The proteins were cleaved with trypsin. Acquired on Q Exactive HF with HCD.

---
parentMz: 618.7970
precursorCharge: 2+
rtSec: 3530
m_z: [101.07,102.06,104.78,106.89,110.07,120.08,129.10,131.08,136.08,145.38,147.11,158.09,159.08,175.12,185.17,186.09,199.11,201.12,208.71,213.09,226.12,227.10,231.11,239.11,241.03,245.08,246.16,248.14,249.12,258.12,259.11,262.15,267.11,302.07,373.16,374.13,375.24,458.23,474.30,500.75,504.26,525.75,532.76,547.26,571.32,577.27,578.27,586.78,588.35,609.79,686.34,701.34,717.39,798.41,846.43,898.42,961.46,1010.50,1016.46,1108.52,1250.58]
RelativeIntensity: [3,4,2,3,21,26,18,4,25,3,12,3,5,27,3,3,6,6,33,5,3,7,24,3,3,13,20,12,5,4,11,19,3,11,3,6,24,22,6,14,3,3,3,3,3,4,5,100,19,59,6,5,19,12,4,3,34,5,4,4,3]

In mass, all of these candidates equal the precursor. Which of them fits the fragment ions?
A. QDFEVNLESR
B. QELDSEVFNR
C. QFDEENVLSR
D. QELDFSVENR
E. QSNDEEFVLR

C (QFDEENVLSR). Ion matches (b and y): 5 for A, 2 for B, 9 for C, 2 for D and 2 for E.

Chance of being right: 0.99
Peak labels:
* 101.07 = a1
* 102.06 = Imm-E
* 120.08 = Imm-F
* 158.09 = y1-NH3
* 175.12 = y1
* 248.14 = a2
* 258.12 = b2-H2O
* 259.11 = b2-NH3
* 262.15 = y2
* 375.24 = y3
* 474.30 = y4
* 571.32 = y5-NH3
* 588.35 = y5
* 609.79 = prec-H2O++
* 717.39 = y6
* 846.43 = y7
* 961.46 = y8
* 1108.52 = y9